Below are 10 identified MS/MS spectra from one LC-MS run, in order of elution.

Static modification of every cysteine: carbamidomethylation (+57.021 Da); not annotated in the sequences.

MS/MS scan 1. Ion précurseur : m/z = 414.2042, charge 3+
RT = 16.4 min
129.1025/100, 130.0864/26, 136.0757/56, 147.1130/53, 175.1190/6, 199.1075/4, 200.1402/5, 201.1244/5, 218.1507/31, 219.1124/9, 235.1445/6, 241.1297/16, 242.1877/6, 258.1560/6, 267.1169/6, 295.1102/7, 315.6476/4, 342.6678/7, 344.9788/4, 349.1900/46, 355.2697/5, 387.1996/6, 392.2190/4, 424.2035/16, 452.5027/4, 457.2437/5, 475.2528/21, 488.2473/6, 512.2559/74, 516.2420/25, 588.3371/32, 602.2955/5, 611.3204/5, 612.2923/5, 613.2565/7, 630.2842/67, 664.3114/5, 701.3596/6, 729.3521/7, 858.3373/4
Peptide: TREENVYMAK
Chance of being right: 99%
Protein match: 14-3-3-like protein (fttB, P54632)
Annotation:
  147.11 y1
  218.15 y2
  349.19 y3
  512.26 y4
  611.32 y5
  258.16 b2
  387.20 b3
  516.24 b4
  630.28 b5
  315.65 b5++
  729.35 b6
  129.10 y1-H2O
  130.09 y1-NH3
  200.14 y2-H2O
  201.12 y2-NH3
  241.13 b2-NH3
  613.26 b5-NH3
  488.25 a4
  701.36 a6
  267.12 int YM-CO
  295.11 int YM
  136.08 immonium Y

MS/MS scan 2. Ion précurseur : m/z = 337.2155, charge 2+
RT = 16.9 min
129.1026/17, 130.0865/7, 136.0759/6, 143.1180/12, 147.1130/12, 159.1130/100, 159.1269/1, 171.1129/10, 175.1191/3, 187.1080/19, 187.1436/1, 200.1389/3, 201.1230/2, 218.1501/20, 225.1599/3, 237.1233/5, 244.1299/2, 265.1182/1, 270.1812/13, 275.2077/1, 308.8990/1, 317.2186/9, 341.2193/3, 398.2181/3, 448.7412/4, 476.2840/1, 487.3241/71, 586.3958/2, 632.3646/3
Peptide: SVGIVAK
Chance of being right: 99%
Protein match: ATP synthase peripheral stalk subunit OSCP, mitochondrial (atp5po, Q54RA8)
Annotation:
  147.11 y1
  218.15 y2
  317.22 y3
  487.32 y5
  586.40 y6
  187.11 b2
  244.13 b3
  129.10 y1-H2O
  130.09 y1-NH3
  200.14 y2-H2O
  201.12 y2-NH3
  159.11 a2
  143.12 int GI-CO
  171.11 int GI
  270.18 int VGI
  341.22 int GIVA

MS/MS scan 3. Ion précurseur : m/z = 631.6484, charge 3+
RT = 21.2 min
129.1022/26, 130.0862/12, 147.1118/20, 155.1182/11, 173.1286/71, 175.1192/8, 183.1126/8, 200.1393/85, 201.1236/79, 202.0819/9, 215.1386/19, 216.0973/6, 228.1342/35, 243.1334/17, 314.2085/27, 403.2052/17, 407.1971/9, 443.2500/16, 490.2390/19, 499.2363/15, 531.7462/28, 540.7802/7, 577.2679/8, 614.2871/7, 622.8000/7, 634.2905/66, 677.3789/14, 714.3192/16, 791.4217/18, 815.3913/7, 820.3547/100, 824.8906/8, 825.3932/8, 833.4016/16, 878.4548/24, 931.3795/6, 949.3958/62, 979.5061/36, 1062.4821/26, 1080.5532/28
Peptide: NINGNSNVTTSNTNTTIK
Chance of being right: 90%
Protein match: Uncharacterized protein (DDB_G0267828, Q55G46)
Annotation:
  147.11 y1
  677.38 y6
  791.42 y7
  878.45 y8
  979.51 y9
  1080.55 y10
  540.78 y10++
  833.40 y16++
  228.13 b2
  714.32 b7
  129.10 y1-H2O
  130.09 y1-NH3
  824.89 y16-NH3++
  200.14 a2
  825.39 y16-NH3++ 13C

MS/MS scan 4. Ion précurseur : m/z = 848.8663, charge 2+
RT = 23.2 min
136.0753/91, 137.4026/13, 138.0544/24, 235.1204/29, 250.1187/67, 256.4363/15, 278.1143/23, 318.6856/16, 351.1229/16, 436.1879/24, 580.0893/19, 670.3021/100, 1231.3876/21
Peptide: NYYEQESLPHCEK
Chance of being right: 90%
Protein match: Paxillin-B (paxB, Q8MML5)
Annotation:
  436.19 y3
  670.30 y5
  278.11 b2
  250.12 a2
  235.12 int PH
  136.08 immonium Y

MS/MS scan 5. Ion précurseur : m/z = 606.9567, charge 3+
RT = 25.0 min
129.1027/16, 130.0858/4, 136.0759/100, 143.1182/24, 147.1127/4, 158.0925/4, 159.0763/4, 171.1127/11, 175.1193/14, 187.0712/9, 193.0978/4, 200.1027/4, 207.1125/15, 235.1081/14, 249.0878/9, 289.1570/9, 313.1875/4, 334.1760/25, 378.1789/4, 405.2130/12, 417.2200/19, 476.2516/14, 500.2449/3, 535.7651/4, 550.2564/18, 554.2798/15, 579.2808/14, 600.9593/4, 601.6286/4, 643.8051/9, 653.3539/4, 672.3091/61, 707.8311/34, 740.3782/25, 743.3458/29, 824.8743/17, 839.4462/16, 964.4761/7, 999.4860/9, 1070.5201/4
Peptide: GLYAAGESACVSVHGANR
Chance of being right: 99%
Protein match: Succinate dehydrogenase [ubiquinone] flavoprotein subunit, mitochondrial (sdhA, Q9U3X4)
Annotation:
  175.12 y1
  289.16 y2
  417.22 y4
  554.28 y5
  653.35 y6
  740.38 y7
  839.45 y8
  999.49 y9
  500.24 y9++
  1070.52 y10
  535.77 y10++
  579.28 y11++
  643.81 y12++
  672.31 y13++
  707.83 y14++
  743.35 y15++
  824.87 y16++
  550.26 y16+++
  171.11 b2
  334.18 b3
  405.21 b4
  476.25 b5
  158.09 y1-NH3
  143.12 a2
  600.96 p-H2O+++
  159.08 int SA
  187.07 int GE
  200.10 int AAG
  207.11 int YA-CO
  235.11 int YA
  136.08 immonium Y

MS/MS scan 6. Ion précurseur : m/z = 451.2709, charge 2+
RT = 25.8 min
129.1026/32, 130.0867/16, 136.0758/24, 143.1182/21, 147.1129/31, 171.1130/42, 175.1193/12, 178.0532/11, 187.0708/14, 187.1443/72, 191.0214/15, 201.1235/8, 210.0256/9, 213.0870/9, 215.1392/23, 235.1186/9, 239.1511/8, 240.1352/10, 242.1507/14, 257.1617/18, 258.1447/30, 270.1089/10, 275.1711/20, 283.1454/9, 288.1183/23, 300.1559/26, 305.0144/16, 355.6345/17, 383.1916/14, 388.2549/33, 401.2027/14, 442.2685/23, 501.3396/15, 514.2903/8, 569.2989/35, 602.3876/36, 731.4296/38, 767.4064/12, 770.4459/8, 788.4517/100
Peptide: LGETILQK
Chance of being right: 99%
Protein match: Succinate--CoA ligase [ADP/GDP-forming] subunit alpha, mitochondrial (scsA, P36967)
Annotation:
  147.11 y1
  275.17 y2
  388.25 y3
  501.34 y4
  602.39 y5
  731.43 y6
  788.45 y7
  171.11 b2
  300.16 b3
  401.20 b4
  514.29 b5
  129.10 y1-H2O
  130.09 y1-NH3
  257.16 y2-H2O
  258.14 y2-NH3
  770.45 y7-H2O
  383.19 b4-H2O
  143.12 a2
  442.27 p-H2O++
  187.07 int GE
  187.14 int TI-CO
  215.14 int TI
  242.15 int LQ
  270.11 int GET-H2O
  288.12 int GET

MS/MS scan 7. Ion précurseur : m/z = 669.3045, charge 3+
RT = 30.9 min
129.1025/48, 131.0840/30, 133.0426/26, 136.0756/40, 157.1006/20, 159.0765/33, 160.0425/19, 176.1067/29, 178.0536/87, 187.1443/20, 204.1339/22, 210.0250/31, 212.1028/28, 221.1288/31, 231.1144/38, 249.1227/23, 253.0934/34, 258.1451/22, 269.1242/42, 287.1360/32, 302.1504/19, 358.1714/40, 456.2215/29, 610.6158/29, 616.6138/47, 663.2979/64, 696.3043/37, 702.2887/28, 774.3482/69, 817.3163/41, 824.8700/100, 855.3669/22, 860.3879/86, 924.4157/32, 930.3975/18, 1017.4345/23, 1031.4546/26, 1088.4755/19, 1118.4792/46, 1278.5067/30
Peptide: ASQATGVLCSTIDMDHDGK
Chance of being right: 99%
Protein match: Calcium-binding protein F-like (cbp12, Q54QU0)
Annotation:
  204.13 y2
  456.22 y4
  702.29 y6
  817.32 y7
  930.40 y8
  1031.45 y9
  1118.48 y10
  1278.51 y11
  696.30 y12++
  774.35 y14++
  824.87 y15++
  860.39 y16++
  924.42 y17++
  616.61 y17+++
  159.08 b2
  287.14 b3
  358.17 b4
  129.10 y1-H2O
  269.12 b3-H2O
  131.08 a2
  663.30 p-H2O+++
  253.09 int DH
  258.15 int TGV
  133.04 immonium C(cam)

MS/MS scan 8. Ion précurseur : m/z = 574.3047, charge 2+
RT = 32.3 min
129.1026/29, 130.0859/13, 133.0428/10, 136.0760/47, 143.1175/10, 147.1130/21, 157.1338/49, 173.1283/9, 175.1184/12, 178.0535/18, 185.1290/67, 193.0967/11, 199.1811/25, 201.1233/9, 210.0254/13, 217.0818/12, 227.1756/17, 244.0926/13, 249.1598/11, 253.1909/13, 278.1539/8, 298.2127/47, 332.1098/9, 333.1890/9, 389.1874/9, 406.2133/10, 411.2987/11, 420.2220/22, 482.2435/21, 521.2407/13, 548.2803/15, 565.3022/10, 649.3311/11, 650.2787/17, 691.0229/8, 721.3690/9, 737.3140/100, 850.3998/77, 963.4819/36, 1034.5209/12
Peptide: LAILSEDQMK
Chance of being right: 99%
Protein match: Succinate dehydrogenase [ubiquinone] iron-sulfur subunit, mitochondrial (sdhB, Q55CC2)
Annotation:
  147.11 y1
  278.15 y2
  406.21 y3
  521.24 y4
  650.28 y5
  737.31 y6
  850.40 y7
  963.48 y8
  482.24 y8++
  1034.52 y9
  185.13 b2
  298.21 b3
  411.30 b4
  129.10 y1-H2O
  130.09 y1-NH3
  389.19 y3-NH3
  157.13 a2
  565.30 p-H2O++
  173.13 int LS-CO
  199.18 int IL-CO
  201.12 int LS
  217.08 int SE
  227.18 int IL
  244.09 int DQ
  332.11 int SED

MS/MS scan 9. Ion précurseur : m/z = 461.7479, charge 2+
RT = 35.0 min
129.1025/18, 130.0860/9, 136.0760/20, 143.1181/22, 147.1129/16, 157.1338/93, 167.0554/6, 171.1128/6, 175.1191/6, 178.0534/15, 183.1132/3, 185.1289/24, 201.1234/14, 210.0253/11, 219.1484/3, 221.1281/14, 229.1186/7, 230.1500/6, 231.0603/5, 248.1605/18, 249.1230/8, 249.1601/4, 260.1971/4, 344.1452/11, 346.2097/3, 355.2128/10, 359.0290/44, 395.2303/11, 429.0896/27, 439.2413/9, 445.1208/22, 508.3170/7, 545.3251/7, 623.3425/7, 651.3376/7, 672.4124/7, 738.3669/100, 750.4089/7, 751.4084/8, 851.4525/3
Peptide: AIDDLFTK
Chance of being right: 99%
Protein match: Asparagine--tRNA ligase, cytoplasmic (asnS1, Q554D9)
Annotation:
  147.11 y1
  248.16 y2
  395.23 y3
  508.32 y4
  623.34 y5
  738.37 y6
  851.45 y7
  185.13 b2
  129.10 y1-H2O
  130.09 y1-NH3
  230.15 y2-H2O
  157.13 a2
  201.12 int ID-CO
  221.13 int FT-CO
  229.12 int ID
  231.06 int DD
  249.12 int FT
  344.15 int IDD

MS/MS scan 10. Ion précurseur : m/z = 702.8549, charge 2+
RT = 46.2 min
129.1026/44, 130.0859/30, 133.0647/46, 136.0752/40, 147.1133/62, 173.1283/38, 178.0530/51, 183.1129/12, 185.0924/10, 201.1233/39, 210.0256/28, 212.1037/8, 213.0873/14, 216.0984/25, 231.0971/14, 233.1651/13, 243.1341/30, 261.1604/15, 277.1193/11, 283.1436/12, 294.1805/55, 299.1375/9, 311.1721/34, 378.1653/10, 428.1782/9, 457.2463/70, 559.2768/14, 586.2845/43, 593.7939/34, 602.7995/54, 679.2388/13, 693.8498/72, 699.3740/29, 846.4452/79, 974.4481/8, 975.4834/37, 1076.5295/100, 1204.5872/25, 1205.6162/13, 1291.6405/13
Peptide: LSQTEFLEYFK
Chance of being right: 99%
Protein match: Calcium-binding protein F-like (cbp12, Q54QU0)
Annotation:
  147.11 y1
  294.18 y2
  457.25 y3
  586.28 y4
  699.37 y5
  846.45 y6
  975.48 y7
  1076.53 y8
  1204.59 y9
  602.80 y9++
  1291.64 y10
  201.12 b2
  559.28 b5
  129.10 y1-H2O
  130.09 y1-NH3
  593.79 y9-H2O++
  183.11 b2-H2O
  311.17 b3-H2O
  173.13 a2
  693.85 p-H2O++
  213.09 int TE-H2O
  216.10 int SQ
  231.10 int TE
  233.17 int FL-CO
  243.13 int LE
  261.16 int FL
  277.12 int EF
  378.17 int TEF
  136.08 immonium Y

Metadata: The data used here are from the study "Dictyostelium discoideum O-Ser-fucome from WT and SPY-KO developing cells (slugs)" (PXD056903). Sample source (organism): Dictyostelium discoideum. Experimental condition: strain: AX3; genotype: wild type; treatment: immunoprecipitation with anti-O-Ser-fucose antibody; extract: anti-FOS immunoprecipitate. Proteins were proteolysed with trypsin. Instrument: Q Exactive Plus; fragmentation: HCD.